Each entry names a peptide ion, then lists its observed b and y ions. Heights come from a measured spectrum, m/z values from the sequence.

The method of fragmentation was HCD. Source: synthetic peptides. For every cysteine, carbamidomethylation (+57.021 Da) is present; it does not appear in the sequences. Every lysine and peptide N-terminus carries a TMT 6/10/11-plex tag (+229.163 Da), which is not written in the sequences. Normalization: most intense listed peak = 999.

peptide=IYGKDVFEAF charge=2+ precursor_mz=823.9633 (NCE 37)
(166.086 m/z, 40) [y(1)]
(237.123 m/z, 30) [y(2)]
(343.254 m/z, 240) [b(1)]
(506.318 m/z, 100) [b(2)]
(518.316 m/z, 999) [b(5)++]
(563.339 m/z, 40) [b(3)]
(567.850 m/z, 290) [b(6)++]
(641.384 m/z, 370) [b(7)++]
(705.905 m/z, 779) [b(8)++]
(741.424 m/z, 240) [b(9)++]
(1035.624 m/z, 80) [b(5)]
(1084.588 m/z, 20) [y(7)]
(1134.692 m/z, 20) [b(6)]
(1141.609 m/z, 70) [y(8)]
(1281.761 m/z, 20) [b(7)]
(1304.672 m/z, 160) [y(9)]
(1410.803 m/z, 10) [b(8)]

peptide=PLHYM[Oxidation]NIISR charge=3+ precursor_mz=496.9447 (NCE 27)
(289.187 m/z, 999) [b(3)++]
(370.718 m/z, 500) [b(4)++]
(375.235 m/z, 500) [y(3)]
(440.307 m/z, 749) [b(2)]
(444.236 m/z, 500) [b(5)++]
(456.734 m/z, 500) [y(7)++]
(501.257 m/z, 500) [b(6)++]
(557.799 m/z, 250) [b(7)++]
(577.366 m/z, 999) [b(3)]
(602.362 m/z, 749) [y(5)]
(749.397 m/z, 250) [y(6)]

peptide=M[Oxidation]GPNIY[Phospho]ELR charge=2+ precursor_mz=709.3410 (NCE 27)
(175.119 m/z, 539) [y(1)]
(288.203 m/z, 999) [y(2)]
(377.206 m/z, 440) [b(1)]
(417.246 m/z, 30) [y(3)]
(434.227 m/z, 170) [b(2)]
(645.323 m/z, 60) [b(4)]
(758.407 m/z, 140) [b(5)]
(773.359 m/z, 50) [y(5)]
(984.455 m/z, 150) [y(7)]
(1041.476 m/z, 350) [y(8)]
(1130.479 m/z, 350) [b(7)]
(1243.563 m/z, 170) [b(8)]

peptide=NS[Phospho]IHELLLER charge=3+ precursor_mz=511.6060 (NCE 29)
(175.119 m/z, 40) [y(1)]
(304.162 m/z, 10) [y(2)]
(381.181 m/z, 60) [b(4)++]
(417.246 m/z, 40) [y(3)]
(445.702 m/z, 80) [b(5)++]
(455.261 m/z, 100) [y(7)++]
(502.244 m/z, 50) [b(6)++]
(511.803 m/z, 999) [y(8)++]
(530.330 m/z, 70) [y(4)]
(558.786 m/z, 30) [b(7)++]
(643.414 m/z, 80) [y(5)]
(772.456 m/z, 90) [y(6)]

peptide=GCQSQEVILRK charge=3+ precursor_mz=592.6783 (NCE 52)
(287.192 m/z, 483) [b(1)]
(376.276 m/z, 999) [y(1)]
(429.310 m/z, 64) [y(5)++]
(447.222 m/z, 741) [b(2)]
(532.377 m/z, 32) [y(2)]
(575.281 m/z, 580) [b(3)]
(662.313 m/z, 354) [b(4)]
(790.372 m/z, 322) [b(5)]
(919.414 m/z, 322) [b(6)]
(1018.482 m/z, 64) [b(7)]

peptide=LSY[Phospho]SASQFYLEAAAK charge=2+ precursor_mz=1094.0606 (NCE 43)
(343.254 m/z, 929) [b(1)]
(376.276 m/z, 999) [y(1)]
(430.286 m/z, 629) [b(2)]
(447.313 m/z, 689) [y(2)]
(518.350 m/z, 509) [y(3)]
(589.387 m/z, 569) [y(4)]
(673.316 m/z, 170) [b(3)]
(718.430 m/z, 300) [y(5)]
(760.348 m/z, 310) [b(4)]
(831.385 m/z, 320) [b(5)]
(831.514 m/z, 160) [y(6)]
(918.417 m/z, 120) [b(6)]
(994.577 m/z, 130) [y(7)]
(1046.476 m/z, 270) [b(7)]
(1141.646 m/z, 80) [y(8)]
(1193.544 m/z, 150) [b(8)]
(1356.607 m/z, 80) [b(9)]
(1469.692 m/z, 40) [b(10)]
(1598.734 m/z, 50) [b(11)]

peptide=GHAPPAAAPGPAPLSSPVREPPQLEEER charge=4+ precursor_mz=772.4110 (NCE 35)
(175.119 m/z, 160) [y(1)]
(212.629 m/z, 30) [b(2)++]
(248.147 m/z, 100) [b(3)++]
(287.192 m/z, 40) [b(1)]
(296.674 m/z, 549) [b(4)++]
(304.162 m/z, 160) [y(2)]
(345.200 m/z, 50) [b(5)++]
(380.719 m/z, 470) [b(6)++]
(416.237 m/z, 420) [b(7)++]
(424.251 m/z, 310) [b(2)]
(433.204 m/z, 60) [y(3)]
(451.756 m/z, 90) [b(8)++]
(495.288 m/z, 999) [b(3)]
(499.251 m/z, 20) [y(8)++]
(528.793 m/z, 20) [b(10)++]
(592.340 m/z, 70) [b(4)]
(621.658 m/z, 20) [y(16)+++]
(675.331 m/z, 20) [y(5)]
(729.046 m/z, 20) [y(20)+++]
(739.884 m/z, 50) [y(12)++]
(760.430 m/z, 60) [b(6)]
(761.422 m/z, 40) [b(15)++]
(783.400 m/z, 60) [y(13)++]
(826.916 m/z, 180) [y(14)++]
(831.467 m/z, 200) [b(7)]
(883.458 m/z, 100) [y(15)++]
(900.442 m/z, 40) [y(7)]
(902.505 m/z, 240) [b(8)]
(931.984 m/z, 579) [y(16)++]
(967.503 m/z, 110) [y(17)++]
(997.495 m/z, 250) [y(8)]
(1016.029 m/z, 210) [y(18)++]
(1044.540 m/z, 290) [y(19)++]
(1056.579 m/z, 20) [b(10)]
(1093.066 m/z, 739) [y(20)++]
(1126.537 m/z, 40) [y(9)]
(1128.585 m/z, 50) [y(21)++]
(1164.103 m/z, 50) [y(22)++]
(1199.622 m/z, 20) [y(23)++]
(1248.148 m/z, 30) [y(24)++]

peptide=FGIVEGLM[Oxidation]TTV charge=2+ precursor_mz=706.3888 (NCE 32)
(118.086 m/z, 20) [y(1)]
(219.134 m/z, 240) [y(2)]
(320.182 m/z, 70) [y(3)]
(377.239 m/z, 40) [b(1)]
(434.260 m/z, 60) [b(2)]
(467.217 m/z, 40) [y(4)]
(547.344 m/z, 320) [b(3)]
(646.413 m/z, 460) [b(4)]
(775.455 m/z, 420) [b(5)]
(832.477 m/z, 999) [b(6)]
(945.561 m/z, 939) [b(7)]
(1092.596 m/z, 260) [b(8)]
(1193.644 m/z, 40) [b(9)]

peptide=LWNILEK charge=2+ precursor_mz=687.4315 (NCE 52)
(343.254 m/z, 999) [b(1)]
(376.276 m/z, 330) [y(1)]
(505.318 m/z, 180) [y(2)]
(529.334 m/z, 350) [b(2)]
(618.402 m/z, 120) [y(3)]
(643.377 m/z, 529) [b(3)]
(731.486 m/z, 50) [y(4)]
(756.461 m/z, 60) [b(4)]
(845.529 m/z, 20) [y(5)]
(869.545 m/z, 20) [b(5)]

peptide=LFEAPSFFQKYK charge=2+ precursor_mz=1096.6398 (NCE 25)
(343.254 m/z, 300) [b(1)]
(376.276 m/z, 180) [y(1)]
(490.323 m/z, 200) [b(2)]
(539.339 m/z, 210) [y(2)]
(619.365 m/z, 649) [b(3)]
(690.402 m/z, 999) [b(4)]
(751.942 m/z, 420) [y(8)++]
(787.455 m/z, 400) [b(5)]
(827.474 m/z, 150) [b(10)++]
(851.982 m/z, 100) [y(10)++]
(909.006 m/z, 210) [b(11)++]
(925.516 m/z, 240) [y(11)++]
(1021.556 m/z, 140) [b(7)]
(1168.624 m/z, 120) [b(8)]
(1171.724 m/z, 150) [y(5)]
(1296.683 m/z, 110) [b(9)]
(1502.877 m/z, 649) [y(8)]
(1573.914 m/z, 390) [y(9)]
(1702.957 m/z, 100) [y(10)]

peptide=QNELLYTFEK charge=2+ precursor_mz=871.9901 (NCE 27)
(358.229 m/z, 735) [b(1)]
(376.276 m/z, 999) [y(1)]
(472.272 m/z, 294) [b(2)]
(505.318 m/z, 411) [y(2)]
(601.314 m/z, 852) [b(3)]
(652.387 m/z, 411) [y(3)]
(714.398 m/z, 735) [b(4)]
(753.434 m/z, 646) [y(4)]
(827.482 m/z, 852) [b(5)]
(916.498 m/z, 735) [y(5)]
(990.546 m/z, 353) [b(6)]
(1029.582 m/z, 382) [y(6)]
(1091.593 m/z, 176) [b(7)]
(1142.666 m/z, 264) [y(7)]
(1238.662 m/z, 59) [b(8)]
(1271.708 m/z, 88) [y(8)]
(1367.704 m/z, 176) [b(9)]
(1385.751 m/z, 264) [y(9)]

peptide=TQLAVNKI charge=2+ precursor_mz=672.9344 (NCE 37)
(331.218 m/z, 639) [b(1)]
(459.276 m/z, 909) [b(2)]
(489.360 m/z, 629) [y(2)]
(572.361 m/z, 689) [b(3)]
(603.403 m/z, 789) [y(3)]
(643.398 m/z, 999) [b(4)]
(702.471 m/z, 430) [y(4)]
(742.466 m/z, 490) [b(5)]
(773.508 m/z, 669) [y(5)]
(856.509 m/z, 220) [b(6)]
(886.592 m/z, 340) [y(6)]
(1014.651 m/z, 310) [y(7)]

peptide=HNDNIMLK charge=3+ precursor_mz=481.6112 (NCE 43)
(184.118 m/z, 130) [b(1)++]
(241.140 m/z, 340) [b(2)++]
(298.653 m/z, 999) [b(3)++]
(355.675 m/z, 370) [b(4)++]
(367.229 m/z, 430) [b(1)]
(376.276 m/z, 659) [y(1)]
(412.217 m/z, 20) [b(5)++]
(481.272 m/z, 90) [b(2)]
(489.360 m/z, 480) [y(2)]
(596.299 m/z, 230) [b(3)]
(620.400 m/z, 220) [y(3)]
(710.342 m/z, 290) [b(4)]
(733.484 m/z, 10) [y(4)]
(823.426 m/z, 20) [b(5)]

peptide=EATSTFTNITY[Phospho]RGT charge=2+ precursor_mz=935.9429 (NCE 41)
(120.066 m/z, 20) [y(1)]
(333.188 m/z, 100) [y(3)]
(359.213 m/z, 999) [b(1)]
(430.250 m/z, 559) [b(2)]
(531.298 m/z, 380) [b(3)]
(576.218 m/z, 110) [y(4)]
(618.330 m/z, 290) [b(4)]
(677.265 m/z, 140) [y(5)]
(719.377 m/z, 460) [b(5)]
(790.349 m/z, 70) [y(6)]
(847.903 m/z, 40) [b(12)++]
(866.446 m/z, 250) [b(6)]
(876.414 m/z, 50) [b(13)++]
(904.392 m/z, 120) [y(7)]
(967.493 m/z, 140) [b(7)]
(1005.440 m/z, 70) [y(8)]
(1081.536 m/z, 250) [b(8)]
(1152.509 m/z, 70) [y(9)]
(1194.620 m/z, 40) [b(9)]
(1253.556 m/z, 30) [y(10)]
(1340.588 m/z, 50) [y(11)]